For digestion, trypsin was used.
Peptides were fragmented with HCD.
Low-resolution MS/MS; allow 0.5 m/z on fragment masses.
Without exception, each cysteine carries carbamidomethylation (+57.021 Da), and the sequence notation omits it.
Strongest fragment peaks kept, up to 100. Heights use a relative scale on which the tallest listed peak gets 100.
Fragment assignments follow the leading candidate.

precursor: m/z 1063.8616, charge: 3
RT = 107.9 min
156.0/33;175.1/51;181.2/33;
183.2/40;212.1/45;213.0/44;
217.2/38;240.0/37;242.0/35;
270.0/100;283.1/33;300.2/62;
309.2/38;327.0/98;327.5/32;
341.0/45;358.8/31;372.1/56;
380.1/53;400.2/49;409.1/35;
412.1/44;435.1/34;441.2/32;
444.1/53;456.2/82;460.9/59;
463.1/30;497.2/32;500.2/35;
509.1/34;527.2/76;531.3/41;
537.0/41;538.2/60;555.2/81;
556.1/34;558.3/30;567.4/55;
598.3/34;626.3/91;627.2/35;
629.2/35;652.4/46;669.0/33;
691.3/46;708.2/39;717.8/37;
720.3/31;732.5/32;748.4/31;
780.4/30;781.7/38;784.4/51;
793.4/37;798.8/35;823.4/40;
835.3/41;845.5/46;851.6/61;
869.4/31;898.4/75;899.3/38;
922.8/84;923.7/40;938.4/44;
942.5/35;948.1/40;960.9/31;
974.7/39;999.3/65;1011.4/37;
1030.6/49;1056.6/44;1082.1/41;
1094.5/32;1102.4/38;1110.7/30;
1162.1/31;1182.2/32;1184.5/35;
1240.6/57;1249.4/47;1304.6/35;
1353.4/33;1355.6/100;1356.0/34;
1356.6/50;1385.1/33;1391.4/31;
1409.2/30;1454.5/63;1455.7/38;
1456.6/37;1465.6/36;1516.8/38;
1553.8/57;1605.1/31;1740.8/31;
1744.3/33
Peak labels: 441.2 = y3 +FFK | 691.3 = y5 +SY | 942.5 = y8 +GGH | 999.3 = y9 +G | 1240.6 = y11 +LQ | 1355.6 = y12 +D | 1454.5 = y13 +V | 1553.8 = y14 +V | 1182.2 = y22(2+) | 270.0 = b2 +(+43.01)-LI | 341.0 = b3 +A | 456.2 = b4 +D | 527.2 = b5 +A | 898.4 = b8 +WNA | 1011.4 = b9 +I | 242.0 = a2 | 463.1 = y8-18(2+) or y8-17(2+) | 899.3 = b8 13C
Possible peptides: {"(+43.01)-LIADAWNAIPDNLDAVVDLQGGGHSYFFK": "90%"}
Cleavages seen: 15 of 28 | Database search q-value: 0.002 | Stretches of unproven order: L1-I2, W6-N7, P10-A15, L19-Q20, G22-H24, S25-Y26, F27-K29